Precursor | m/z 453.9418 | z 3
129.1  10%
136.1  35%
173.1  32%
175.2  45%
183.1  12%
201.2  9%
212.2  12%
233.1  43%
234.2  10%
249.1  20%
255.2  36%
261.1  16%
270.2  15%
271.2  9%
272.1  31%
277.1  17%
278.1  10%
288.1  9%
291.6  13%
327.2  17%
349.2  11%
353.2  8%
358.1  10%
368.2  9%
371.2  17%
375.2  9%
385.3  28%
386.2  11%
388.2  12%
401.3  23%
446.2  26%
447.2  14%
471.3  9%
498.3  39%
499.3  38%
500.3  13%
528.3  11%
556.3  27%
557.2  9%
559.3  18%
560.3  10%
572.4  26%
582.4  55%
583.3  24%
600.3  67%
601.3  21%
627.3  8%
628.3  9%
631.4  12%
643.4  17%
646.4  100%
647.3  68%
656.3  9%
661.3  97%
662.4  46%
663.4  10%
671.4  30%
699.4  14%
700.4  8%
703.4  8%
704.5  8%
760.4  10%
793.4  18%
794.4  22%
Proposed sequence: RITQTVYILPR (prob. 0.99)
Modified residues: none
Monoisotopic mass: 1358.8034 Da
Precursor mass error: +0.1 ppm
Matched intensity: 37%
Fragment ions:
  129.1 a1
  136.1 immonium Y
  175.2 y1
  255.2 y2-NH3
  270.2 b2
  272.1 y2
  353.2 b3-H2O
  371.2 b3
  385.3 y3
  471.3 a4
  498.3 y4
  600.3 b5
  601.3 b5 isotope
  661.3 y5
  662.4 y5 isotope
  699.4 b6
  700.4 b6 isotope
  760.4 y6

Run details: The material is from Trichodesmium erythraeum IMS101. Conditions of this sample: strain: IMS101. The peptides result from digestion with trypsin. The instrument was Orbitrap Fusion. MS2 resolution: low (0.5 m/z tolerance).